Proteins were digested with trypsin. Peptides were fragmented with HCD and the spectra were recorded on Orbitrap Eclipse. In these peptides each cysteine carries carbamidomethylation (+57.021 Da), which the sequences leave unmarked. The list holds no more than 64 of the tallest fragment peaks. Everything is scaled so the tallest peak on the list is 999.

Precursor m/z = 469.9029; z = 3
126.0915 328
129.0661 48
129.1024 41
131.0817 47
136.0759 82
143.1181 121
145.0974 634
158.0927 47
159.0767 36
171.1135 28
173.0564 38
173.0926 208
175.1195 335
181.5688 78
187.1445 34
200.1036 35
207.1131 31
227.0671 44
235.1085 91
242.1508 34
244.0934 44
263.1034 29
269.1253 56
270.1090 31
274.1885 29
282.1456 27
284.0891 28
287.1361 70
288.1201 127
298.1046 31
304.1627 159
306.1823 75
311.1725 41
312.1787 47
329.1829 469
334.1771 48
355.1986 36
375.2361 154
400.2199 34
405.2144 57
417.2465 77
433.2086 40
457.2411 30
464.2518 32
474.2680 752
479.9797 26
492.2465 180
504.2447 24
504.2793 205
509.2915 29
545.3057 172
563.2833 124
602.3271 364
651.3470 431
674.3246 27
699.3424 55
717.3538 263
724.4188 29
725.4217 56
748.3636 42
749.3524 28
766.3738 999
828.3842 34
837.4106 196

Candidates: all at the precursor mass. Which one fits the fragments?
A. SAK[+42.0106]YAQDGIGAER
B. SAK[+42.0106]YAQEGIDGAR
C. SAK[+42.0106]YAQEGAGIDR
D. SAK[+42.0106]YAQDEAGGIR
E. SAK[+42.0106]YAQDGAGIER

Candidate E: SAK[+42.0106]YAQDGAGIER.

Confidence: near certain, 99%
Peak assignments: 126.0915: Imm-K(ac)-NH3, 129.0661: int. GA, 131.0817: a2, 136.0759: Imm-Y, 143.1181: Imm-K(ac), 158.0927: y1-NH3, 159.0767: b2, 171.1135: int. GI, 173.0564: int. DG, 175.1195: y1, 200.1036: int. AQ, 207.1131: int. YA-CO, 235.1085: int. YA, 242.1508: int. AK[+42.0106], 244.0934: int. QD, 282.1456: b5++, 287.1361: y2-NH3, 304.1627: y2, 306.1823: int. K[+42.0106]Y-CO, 311.1725: b3-H2O, 329.1829: b3, 334.1771: int. K[+42.0106]Y, 400.2199: y3-NH3, 405.2144: int. AK[+42.0106]Y, 417.2465: y3, 457.2411: y4-NH3, 464.2518: a4, 474.2680: y4, 492.2465: b4, 545.3057: y5, 563.2833: b5, 602.3271: y6, 699.3424: y7-H2O, 717.3538: y7, 828.3842: y8-NH3